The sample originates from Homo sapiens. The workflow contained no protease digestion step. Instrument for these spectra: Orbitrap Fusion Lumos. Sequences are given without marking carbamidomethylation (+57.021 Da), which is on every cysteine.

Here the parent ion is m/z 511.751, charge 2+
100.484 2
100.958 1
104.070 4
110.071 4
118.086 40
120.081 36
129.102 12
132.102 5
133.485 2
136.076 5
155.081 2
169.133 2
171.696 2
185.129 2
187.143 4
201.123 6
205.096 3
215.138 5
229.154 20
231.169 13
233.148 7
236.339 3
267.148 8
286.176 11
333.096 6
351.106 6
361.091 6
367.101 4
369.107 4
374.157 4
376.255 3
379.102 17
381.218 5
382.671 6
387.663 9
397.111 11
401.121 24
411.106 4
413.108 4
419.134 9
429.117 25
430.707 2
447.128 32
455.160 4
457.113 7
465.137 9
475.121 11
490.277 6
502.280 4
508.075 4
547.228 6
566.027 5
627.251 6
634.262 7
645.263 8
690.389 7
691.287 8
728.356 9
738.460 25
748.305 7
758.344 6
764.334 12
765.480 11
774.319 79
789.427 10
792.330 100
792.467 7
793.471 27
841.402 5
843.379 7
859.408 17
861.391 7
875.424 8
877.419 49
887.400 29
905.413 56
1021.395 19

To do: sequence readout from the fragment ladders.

The precursor ion at m/z 511.751 carries charge 2+, so its neutral mass is 1021.487 Da.

y series, read from the C-terminus, starting from water plus a proton (19.018):
y1 118.086: +99.068 = V
y2 231.169: +113.083 = L/I
y? 728.356: +497.187 = a stretch of undetermined residues
y? 875.424: +147.068 = F
The last y ion falls 147.07 short of MH+, which corresponds to F

b ladder, starting at 1.007 for a proton, read from the N-terminus:
b? 547.228: +546.221 = a stretch of undetermined residues
b? 634.262: +87.034 = S
b? 691.287: +57.025 = G
b? 792.330: +101.043 = T
b? 905.413: +113.083 = L/I
Gap between the last b ion and the whole peptide (MH+, less water): 99.07 = V

Across the two ladders, b 547.228 to the complement of y 728.356: 252.08 = tentatively D + H, order unknown

These singly charged ions give only part of the sequence: FF<gap 252.08>SGTLV. Any L could be I.

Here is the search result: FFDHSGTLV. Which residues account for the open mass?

- DH: calculated 252.086, observed 252.08
Whole peptide: calculated 1021.487 Da, measured 1021.487.

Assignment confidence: very high
Fragment matches: 110.071 immonium H, 118.086 y1, 120.081 immonium F, 187.143 TL-CO internal, 215.138 TL internal, 231.169 y2, 267.148 a2, 387.663 b7-H2O++, 547.228 b4, 634.262 b5, 691.287 b6, 728.356 y7, 764.334 a7, 774.319 b7-H2O, 792.330 b7, 875.424 y8, 877.419 a8, 887.400 b8-H2O, 905.413 b8